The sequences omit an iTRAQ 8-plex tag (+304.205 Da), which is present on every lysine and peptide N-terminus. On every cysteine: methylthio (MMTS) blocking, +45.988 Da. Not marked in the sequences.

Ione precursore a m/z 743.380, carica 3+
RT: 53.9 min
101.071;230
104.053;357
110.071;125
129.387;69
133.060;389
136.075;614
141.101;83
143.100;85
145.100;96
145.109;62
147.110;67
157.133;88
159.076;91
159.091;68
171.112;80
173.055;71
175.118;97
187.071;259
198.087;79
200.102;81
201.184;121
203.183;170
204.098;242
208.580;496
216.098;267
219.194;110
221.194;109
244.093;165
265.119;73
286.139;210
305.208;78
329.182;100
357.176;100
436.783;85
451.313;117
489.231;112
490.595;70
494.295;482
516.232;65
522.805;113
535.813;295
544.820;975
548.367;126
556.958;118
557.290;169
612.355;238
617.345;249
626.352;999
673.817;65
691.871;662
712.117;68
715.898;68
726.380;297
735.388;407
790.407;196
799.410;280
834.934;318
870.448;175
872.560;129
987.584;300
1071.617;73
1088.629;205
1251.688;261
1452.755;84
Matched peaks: 133.06 y1 | 204.10 y2 | 489.23 y5 | 872.56 b5 | 436.78 b5++ | 987.58 b6 | 494.30 b6++ | 1088.63 b7 | 544.82 b7++ | 1251.69 b8 | 626.35 b8++ | 691.87 b9++ | 735.39 b10++ | 799.41 b11++ | 834.93 b12++ | 870.45 b13++ | 187.07 y2-NH3 | 1071.62 b7-NH3 | 535.81 b7-H2O++ | 617.35 b8-H2O++ | 726.38 b10-H2O++ | 790.41 b11-H2O++ | 171.11 LG internal | 173.06 GD internal | 198.09 SQ-H2O internal | 200.10 QA internal | 216.10 SQ internal | 244.09 GDA internal | 265.12 TY internal | 286.14 LGD internal | 357.18 ALGD internal | 101.07 immonium Q | 104.05 immonium M | 136.08 immonium Y
Peptide candidates:
1. RVQLADTYMSQAALGDAN (confidence 0.99)
Modified residues: only the fixed ones; Molecular formula: C87[13C]7H154N27[15N]O32S; Intensity explained: 74%; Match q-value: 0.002; Observed mass: 2227.118 Da

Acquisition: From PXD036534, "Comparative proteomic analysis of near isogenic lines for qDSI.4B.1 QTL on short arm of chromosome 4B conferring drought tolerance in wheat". The biological source of the sample is Triticum aestivum. Recorded for this sample: strain: near-isogenic line pair qDSI.4B.1-8; material: flag leaf; time: 7 days after anthesis; fraction: 8. The digesting enzyme was trypsin. Tandem mass spectra were obtained on Q Exactive HF.